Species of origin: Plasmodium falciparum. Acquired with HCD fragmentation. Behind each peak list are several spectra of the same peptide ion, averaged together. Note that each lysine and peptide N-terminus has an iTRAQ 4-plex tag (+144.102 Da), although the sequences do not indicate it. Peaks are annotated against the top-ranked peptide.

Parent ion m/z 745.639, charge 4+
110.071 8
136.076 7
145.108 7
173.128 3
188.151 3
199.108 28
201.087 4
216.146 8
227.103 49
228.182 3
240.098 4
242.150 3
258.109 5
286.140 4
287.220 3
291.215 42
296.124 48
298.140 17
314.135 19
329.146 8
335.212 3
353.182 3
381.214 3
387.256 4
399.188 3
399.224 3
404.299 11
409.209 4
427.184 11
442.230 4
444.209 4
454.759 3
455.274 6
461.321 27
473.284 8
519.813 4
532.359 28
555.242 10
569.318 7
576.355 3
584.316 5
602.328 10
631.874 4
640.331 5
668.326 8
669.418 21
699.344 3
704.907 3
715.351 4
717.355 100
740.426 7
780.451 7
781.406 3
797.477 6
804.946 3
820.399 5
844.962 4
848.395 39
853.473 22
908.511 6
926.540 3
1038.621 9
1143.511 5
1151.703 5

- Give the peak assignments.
  291.215 y1+, 404.299 y2+, 461.321 y3+, 532.359 y4+, 669.418 y5+, 335.212 y5++, 797.477 y6+, 1038.621 y8+, 519.813 y8++, 1151.703 y9+, 576.355 y9++, 704.907 y11++, 740.426 y12++, 804.946 y13++, 853.473 y14++, 569.318 y14+++, 216.146 b1+, 473.284 b4+, 602.328 b5+, 717.355 b6+, 848.395 b7+, 780.451 y6-NH3+, 908.511 y7-NH3+, 454.759 y7-NH3++, 631.874 y10-NH3++, 844.962 y14-NH3++, 455.274 b4-H2O+, 584.316 b5-H2O+, 699.344 b6-H2O+, 1143.511 b10-H2O+, 188.151 a1+, 287.220 a2+, 820.399 a7+, 199.108 internal-PE-CO, 201.087 internal-EA, 227.103 internal-PE, 240.098 internal-EQ-H2O, 242.150 internal-QL, 258.109 internal-EQ, 296.124 internal-PES-H2O, 298.140 internal-PEA, 314.135 internal-PES, 329.146 internal-AEQ, 427.184 internal-PEAE, 442.230 internal-AEQL, 555.242 internal-PEAEQ, 668.326 internal-PEAEQL, 110.071 immonium H, 145.108 tag ion

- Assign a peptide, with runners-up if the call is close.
  AVASEDMPESLPEAEQLLQQHAGIK
Estimated probability: 99%

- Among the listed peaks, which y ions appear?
  y1, y2, y3, y4, y5, y6, y8, y9, y11, y12, y13 and y14.

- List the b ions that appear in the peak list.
  b1, b4, b5, b6 and b7.

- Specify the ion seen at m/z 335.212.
  mz=335.212; ion=y5++; description=the last 5 residues (HAGIK), charge 2+